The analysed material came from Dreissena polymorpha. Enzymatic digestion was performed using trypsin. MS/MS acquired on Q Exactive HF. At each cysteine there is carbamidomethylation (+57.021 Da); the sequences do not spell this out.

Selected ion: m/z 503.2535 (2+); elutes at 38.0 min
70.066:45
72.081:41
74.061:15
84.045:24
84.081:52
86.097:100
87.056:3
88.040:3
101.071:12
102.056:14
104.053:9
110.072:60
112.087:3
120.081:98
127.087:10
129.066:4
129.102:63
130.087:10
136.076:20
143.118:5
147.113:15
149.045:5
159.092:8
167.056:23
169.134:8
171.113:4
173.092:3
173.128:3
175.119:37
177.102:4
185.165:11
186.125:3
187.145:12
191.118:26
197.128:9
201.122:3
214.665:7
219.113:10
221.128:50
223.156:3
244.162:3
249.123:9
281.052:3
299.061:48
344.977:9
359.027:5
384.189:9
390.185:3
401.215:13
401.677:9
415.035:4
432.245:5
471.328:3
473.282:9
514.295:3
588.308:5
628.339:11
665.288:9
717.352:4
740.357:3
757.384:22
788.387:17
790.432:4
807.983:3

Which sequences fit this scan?
TFENLPER, near certain, 99%

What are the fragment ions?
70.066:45 imm P
72.081:41 ?
74.061:15 a1
84.045:24 imm E-H2O
84.081:52 ?
86.097:100 imm L/I
87.056:3 imm N
88.040:3 ?
101.071:12 ?
102.056:14 imm E
104.053:9 ?
110.072:60 ?
112.087:3 imm R-NH3
120.081:98 imm F
127.087:10 ?
129.066:4 ?
129.102:63 ?
130.087:10 ?
136.076:20 ?
143.118:5 ?
147.113:15 ?
149.045:5 ?
159.092:8 ?
167.056:23 ?
169.134:8 ?
171.113:4 ?
173.092:3 ?
173.128:3 ?
175.119:37 y1
177.102:4 ?
185.165:11 ?
186.125:3 ?
187.145:12 ?
191.118:26 ?
197.128:9 ?
201.122:3 ?
214.665:7 ?
219.113:10 ?
221.128:50 a2
223.156:3 ?
244.162:3 ?
249.123:9 b2
281.052:3 ?
299.061:48 ?
344.977:9 ?
359.027:5 ?
384.189:9 y3-NH3
390.185:3 ?
401.215:13 y3
401.677:9 ?
415.035:4 ?
432.245:5 ?
471.328:3 ?
473.282:9 ?
514.295:3 y4
588.308:5 ?
628.339:11 y5
665.288:9 ?
717.352:4 ?
740.357:3 y6-NH3
757.384:22 y6
788.387:17 ?
790.432:4 ?
807.983:3 ?

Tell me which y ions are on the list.
y1, y3, y4, y5 and y6.

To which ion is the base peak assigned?
That peak, m/z 86.097, is imm L/I: the immonium ion of leucine or isoleucine.